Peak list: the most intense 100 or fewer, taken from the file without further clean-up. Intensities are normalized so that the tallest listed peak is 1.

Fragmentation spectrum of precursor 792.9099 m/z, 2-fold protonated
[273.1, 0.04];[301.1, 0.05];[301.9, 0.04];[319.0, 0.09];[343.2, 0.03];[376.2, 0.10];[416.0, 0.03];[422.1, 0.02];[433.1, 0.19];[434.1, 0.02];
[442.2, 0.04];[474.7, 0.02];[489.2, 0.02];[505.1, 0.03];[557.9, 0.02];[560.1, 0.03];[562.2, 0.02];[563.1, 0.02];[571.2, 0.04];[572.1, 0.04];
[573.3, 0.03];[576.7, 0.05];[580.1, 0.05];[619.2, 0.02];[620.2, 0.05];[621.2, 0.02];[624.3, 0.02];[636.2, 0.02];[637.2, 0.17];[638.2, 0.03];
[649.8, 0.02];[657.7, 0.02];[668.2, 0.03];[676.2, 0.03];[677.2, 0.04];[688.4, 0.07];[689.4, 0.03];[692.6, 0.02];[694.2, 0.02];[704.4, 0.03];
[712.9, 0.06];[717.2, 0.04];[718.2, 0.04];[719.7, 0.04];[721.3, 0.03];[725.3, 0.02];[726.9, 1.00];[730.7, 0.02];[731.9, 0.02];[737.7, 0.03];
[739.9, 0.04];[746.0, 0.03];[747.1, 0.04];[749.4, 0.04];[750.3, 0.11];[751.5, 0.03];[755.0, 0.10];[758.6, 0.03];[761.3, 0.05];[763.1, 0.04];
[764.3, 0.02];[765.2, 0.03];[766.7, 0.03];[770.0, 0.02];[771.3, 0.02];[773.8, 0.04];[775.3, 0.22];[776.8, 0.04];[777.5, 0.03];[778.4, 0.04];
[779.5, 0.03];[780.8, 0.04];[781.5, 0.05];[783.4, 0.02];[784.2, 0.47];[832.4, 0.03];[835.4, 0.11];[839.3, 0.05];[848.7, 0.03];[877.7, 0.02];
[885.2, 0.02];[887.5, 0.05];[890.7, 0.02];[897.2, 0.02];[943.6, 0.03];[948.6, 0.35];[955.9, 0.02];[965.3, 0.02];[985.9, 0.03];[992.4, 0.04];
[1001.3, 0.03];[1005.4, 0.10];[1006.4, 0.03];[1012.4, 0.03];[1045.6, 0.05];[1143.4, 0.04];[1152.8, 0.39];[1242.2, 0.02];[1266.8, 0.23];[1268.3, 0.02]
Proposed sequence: (tmt)-IVMDFLGFNWN (confidence 0.99)
PTMs: a TMT 6/10/11-plex tag on the N-terminus; Formula: C73[13C]4H110N15[15N]O18S; Explained intensity: 43%; Protein's organism: Homo sapiens; Precursor neutral mass: 1583.805 Da; Cleavage: one end was not made by the enzyme
Fragment assignments: 301.1 -> y2-H2O | 319.0 -> y2 | 343.2 -> b1 | 433.1 -> y3 | 434.1 -> y3 isotope | 442.2 -> b2 | 580.1 -> y4 | 620.2 -> y5-NH3 | 621.2 -> y5-NH3 isotope | 637.2 -> y5 | 638.2 -> y5 isotope | 688.4 -> b4 | 689.4 -> b4 isotope | 750.3 -> y6 | 751.5 -> y6 isotope | 784.2 -> precursor-H2O²⁺ | 835.4 -> b5 | 948.6 -> b6 | 1005.4 -> b7 | 1006.4 -> b7 isotope | 1012.4 -> y8 | 1143.4 -> y9 | 1152.8 -> b8 | 1266.8 -> b9

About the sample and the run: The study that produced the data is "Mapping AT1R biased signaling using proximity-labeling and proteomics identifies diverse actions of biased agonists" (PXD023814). Organism of origin: Homo sapiens. The sample: material: cells (streptavidin-enriched proximity-labeled proteins); genotype: doxycycline-inducible AT1R-APEX overexpression; extract: biotin-streptavidin enrichment; method: TMT multiplexed labeling, Orbitrap. Proteins were proteolysed with trypsin. Fragmentation by CID. The fragment scans are low resolution (about ±0.5 m/z).